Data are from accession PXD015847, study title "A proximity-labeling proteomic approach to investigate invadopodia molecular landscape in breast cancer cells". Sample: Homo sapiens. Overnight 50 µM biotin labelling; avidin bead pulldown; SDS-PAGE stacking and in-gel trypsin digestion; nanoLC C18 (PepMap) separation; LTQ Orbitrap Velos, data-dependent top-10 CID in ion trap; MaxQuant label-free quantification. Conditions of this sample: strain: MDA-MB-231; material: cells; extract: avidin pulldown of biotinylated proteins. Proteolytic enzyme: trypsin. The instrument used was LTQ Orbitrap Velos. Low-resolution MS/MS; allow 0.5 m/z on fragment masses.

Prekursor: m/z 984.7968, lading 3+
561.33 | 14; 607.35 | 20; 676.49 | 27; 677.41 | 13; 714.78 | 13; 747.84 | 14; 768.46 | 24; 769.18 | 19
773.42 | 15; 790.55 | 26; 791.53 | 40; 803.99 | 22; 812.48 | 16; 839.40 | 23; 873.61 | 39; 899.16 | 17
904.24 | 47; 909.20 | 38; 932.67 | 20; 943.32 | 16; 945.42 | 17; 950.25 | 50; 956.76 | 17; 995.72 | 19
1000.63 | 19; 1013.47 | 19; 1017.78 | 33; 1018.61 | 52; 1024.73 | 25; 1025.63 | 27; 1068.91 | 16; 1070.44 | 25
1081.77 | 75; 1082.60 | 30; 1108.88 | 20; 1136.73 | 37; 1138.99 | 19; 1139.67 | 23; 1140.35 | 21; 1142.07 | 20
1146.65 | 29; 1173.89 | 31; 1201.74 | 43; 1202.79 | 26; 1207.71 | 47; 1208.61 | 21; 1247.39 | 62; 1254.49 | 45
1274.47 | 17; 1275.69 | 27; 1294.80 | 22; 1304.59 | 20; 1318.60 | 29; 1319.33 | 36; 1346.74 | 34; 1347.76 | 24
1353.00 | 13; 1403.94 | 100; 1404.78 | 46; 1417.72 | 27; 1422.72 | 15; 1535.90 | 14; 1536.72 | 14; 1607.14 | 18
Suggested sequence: SC[Carbamidomethyl]VLFNC[Carbamidomethyl]AALASQIAAEQNLDN[Deamidated]DEGLK
Probability correct: 80%
Lower-ranked matches: SC[Carbamidomethyl]VLFNC[Carbamidomethyl]AALASQIAAEQN[Deamidated]LDNDEGLK 10%
Localization is not certain.
Observed mass: 2951.369 Da
Peaks accounted for (best match):
- y5, 561.33
- y6, 676.49
- y7, 791.53
- y9, 1018.61
- y10, 1146.65
- y11, 1275.69
- y12, 1346.74
- y13, 1417.72
- y16++, 873.61
- y17++, 909.20
- y22++, 1173.89
- y23++, 1247.39
- b5, 607.35
- b10, 1136.73
- b11, 1207.71
- b13, 1422.72
- b14, 1535.90
- b14++, 768.46
- b15++, 803.99
- b16++, 839.40
- b17++, 904.24
- b20++, 1081.77
- b23++, 1254.49
- b24++, 1318.60
- b26++, 1403.94
- y7-H2O, 773.42
- y9-H2O, 1000.63
- y18-H2O++, 956.76
- b12 or y24-H2O++, 1294.80
- y6 iso1, 677.41
- b11 iso1, 1208.61
- y12 iso1, 1347.76
- b14 iso1, 1536.72